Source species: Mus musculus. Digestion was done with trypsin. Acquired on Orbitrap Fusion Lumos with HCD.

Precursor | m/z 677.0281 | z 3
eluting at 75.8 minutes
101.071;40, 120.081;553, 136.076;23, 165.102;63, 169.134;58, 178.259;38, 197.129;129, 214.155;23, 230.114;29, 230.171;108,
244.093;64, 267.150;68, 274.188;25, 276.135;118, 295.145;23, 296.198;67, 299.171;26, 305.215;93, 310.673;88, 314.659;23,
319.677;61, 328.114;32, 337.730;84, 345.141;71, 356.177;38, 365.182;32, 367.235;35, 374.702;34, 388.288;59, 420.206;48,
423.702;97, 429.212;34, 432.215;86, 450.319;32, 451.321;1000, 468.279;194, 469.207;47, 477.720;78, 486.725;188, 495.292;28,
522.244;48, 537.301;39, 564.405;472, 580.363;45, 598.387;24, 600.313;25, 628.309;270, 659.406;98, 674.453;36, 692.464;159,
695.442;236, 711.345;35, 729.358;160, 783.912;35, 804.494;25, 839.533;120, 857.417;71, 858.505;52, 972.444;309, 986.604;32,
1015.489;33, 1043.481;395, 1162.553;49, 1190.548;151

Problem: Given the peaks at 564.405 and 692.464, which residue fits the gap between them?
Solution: That is a gap of 128.059, so it matches glutamine (Q) (residue mass 128.059).

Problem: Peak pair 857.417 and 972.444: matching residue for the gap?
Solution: Measured gap 115.027 versus residue mass 115.027: a match to aspartate (D).

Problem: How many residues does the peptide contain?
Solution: 11 residues in total.

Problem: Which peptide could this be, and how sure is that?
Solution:
1. [TMTpro]-YC[Carbamidomethyl]TQDAFFQIK[TMTpro] (confidence 99%)

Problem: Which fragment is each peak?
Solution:
101.071: Imm-Q
120.081: Imm-F
136.076: Imm-Y
230.114: internal TQ
244.093: internal QD
267.150: internal FF-CO
276.135: internal FQ
295.145: internal FF
305.215: intact tag
345.141: internal TQD
451.321: y1+
468.279: b1+
564.405: y2+
600.313: a2+
628.309: b2+
674.453: y3-H2O+
692.464: y3+
711.345: b3-H2O+
729.358: b3+
839.533: y4+
857.417: b4+
972.444: b5+
986.604: y5+
1015.489: a6+
1043.481: b6+
1162.553: a7+
1190.548: b7+